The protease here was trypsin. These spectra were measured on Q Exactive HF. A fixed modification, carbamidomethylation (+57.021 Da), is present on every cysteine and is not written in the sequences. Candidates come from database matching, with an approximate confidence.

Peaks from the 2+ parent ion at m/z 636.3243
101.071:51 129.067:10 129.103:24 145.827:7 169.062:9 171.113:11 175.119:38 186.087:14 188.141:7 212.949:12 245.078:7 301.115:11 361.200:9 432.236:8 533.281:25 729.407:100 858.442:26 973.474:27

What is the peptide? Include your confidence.
IGQDEPVTAWR (very high)

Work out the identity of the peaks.
- imm. Q, 101.071
- b2+, 171.113
- y1+, 175.119
- internal GQ, 186.087
- internal DE, 245.078
- internal GQD, 301.115
- y2+, 361.200
- y3+, 432.236
- y4+, 533.281
- y6+, 729.407
- y7+, 858.442
- y8+, 973.474

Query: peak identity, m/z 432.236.
It is y3+ at m/z 432.236: the last 3 residues (AWR), charge 1+.

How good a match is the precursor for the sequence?
Calculated m/z: 636.3226; error: +2.7 ppm.

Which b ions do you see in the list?
b2.